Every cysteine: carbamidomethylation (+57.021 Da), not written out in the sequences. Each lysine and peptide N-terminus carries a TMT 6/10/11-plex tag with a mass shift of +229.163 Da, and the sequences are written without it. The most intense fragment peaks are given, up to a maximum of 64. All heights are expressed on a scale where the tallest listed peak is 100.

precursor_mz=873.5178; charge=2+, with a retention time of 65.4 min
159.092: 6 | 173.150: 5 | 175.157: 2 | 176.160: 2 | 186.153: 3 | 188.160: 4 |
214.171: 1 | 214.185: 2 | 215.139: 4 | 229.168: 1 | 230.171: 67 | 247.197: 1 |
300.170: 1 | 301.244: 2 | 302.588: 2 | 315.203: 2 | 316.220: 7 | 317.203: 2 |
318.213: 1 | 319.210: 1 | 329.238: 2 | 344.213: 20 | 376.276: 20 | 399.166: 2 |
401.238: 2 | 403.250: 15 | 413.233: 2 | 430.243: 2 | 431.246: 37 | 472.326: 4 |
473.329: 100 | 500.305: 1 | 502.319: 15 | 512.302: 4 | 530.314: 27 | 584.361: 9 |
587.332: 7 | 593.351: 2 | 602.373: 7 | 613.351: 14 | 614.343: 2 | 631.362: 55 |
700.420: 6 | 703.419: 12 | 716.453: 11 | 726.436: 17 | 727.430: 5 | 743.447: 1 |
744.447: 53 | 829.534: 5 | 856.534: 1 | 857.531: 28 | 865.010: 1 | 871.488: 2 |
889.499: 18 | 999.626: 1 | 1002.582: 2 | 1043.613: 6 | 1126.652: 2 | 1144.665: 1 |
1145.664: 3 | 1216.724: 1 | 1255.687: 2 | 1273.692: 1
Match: NSVTLIWTEPK (prob. 99%)
PTMs: only the fixed ones
Formula: C75[13C]8H134N16[15N]2O22
Precursor mass error: +4.7 ppm
Bond coverage: 10 of 10
Protein: Titin (Ttn, A2ASS6)
Protein's organism: Mus musculus
Fragment annotation: {"y1": 376.276, "y2": 473.329, "y3": 602.373, "y4": 703.419, "y5": 889.499, "y6": 1002.582, "y8": 1216.724, "b1": 344.213, "b2": 431.246, "b3": 530.314, "b4": 631.362, "b5": 744.447, "b6": 857.531, "b7": 1043.613, "b8": 1144.665, "b9": 1273.692, "y3-H2O": 584.361, "y5-H2O": 871.488, "b2-H2O": 413.233, "b3-H2O": 512.302, "b4-H2O": 613.351, "b5-H2O": 726.436, "b8-H2O": 1126.652, "b9-H2O": 1255.687, "a1": 316.220, "a2": 403.250, "a3": 502.319, "a5": 716.453, "a6": 829.534, "precursor-NH3 2+": 865.010, "int. TL": 215.139, "int. IW": 300.170, "int. SVTL": 401.238, "immonium W": 159.092, "cleaved tag": 230.171}

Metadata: The sample is from Mus musculus. The sample: material: skeletal muscle. Peptides were produced with trypsin as the protease. Analysis was carried out on Q Exactive HF.